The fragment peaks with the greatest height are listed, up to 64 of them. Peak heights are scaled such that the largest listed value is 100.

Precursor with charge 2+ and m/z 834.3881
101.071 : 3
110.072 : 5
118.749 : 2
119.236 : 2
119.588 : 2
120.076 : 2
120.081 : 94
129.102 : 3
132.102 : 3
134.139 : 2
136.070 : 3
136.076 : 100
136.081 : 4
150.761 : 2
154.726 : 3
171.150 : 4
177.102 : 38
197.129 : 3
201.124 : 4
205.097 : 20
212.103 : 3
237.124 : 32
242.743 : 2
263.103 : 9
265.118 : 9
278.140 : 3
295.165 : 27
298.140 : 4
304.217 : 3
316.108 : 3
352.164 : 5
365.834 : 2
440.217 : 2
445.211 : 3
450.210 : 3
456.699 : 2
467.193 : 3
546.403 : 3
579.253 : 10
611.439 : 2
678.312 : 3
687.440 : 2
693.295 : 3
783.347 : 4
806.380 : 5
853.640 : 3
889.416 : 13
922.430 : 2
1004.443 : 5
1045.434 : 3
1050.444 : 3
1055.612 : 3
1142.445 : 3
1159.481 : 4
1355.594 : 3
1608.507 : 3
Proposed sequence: GFFDPNTHENLTYL [near certain, 99%]
Modifications: none
Molecular formula: C77H106N18O24
Calculated monoisotopic mass: 1666.7627 Da
Backbone bonds with an ion: 7 of 13
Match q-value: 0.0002
Neutral mass: 1666.762 Da
Cleavage: one end was not made by the enzyme
What each peak is:
immonium Y	136.076
immonium F	120.081
a2	177.102
internal TY-28	237.124
y2	295.165
b2	205.097
internal PNTHE	579.253
internal FD	263.103
internal TY	265.118
immonium H	110.072
b3	352.164
b10	1159.481
b12-18	1355.594
b9	1045.434
internal PNTHEN	693.295
internal PN	212.103
internal PNTH	450.210
y1	132.102
b4	467.193
b10-17	1142.445

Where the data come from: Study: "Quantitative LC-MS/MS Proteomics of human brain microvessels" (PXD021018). Sample organism: Homo sapiens. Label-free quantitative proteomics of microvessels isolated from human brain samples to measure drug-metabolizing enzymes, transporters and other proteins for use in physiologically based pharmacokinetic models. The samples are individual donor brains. The sample: material: brain microvessels; extract: tryptic peptides (FASP). Protease used: trypsin. The instrument in this experiment was Q Exactive HF; ions were fragmented by HCD.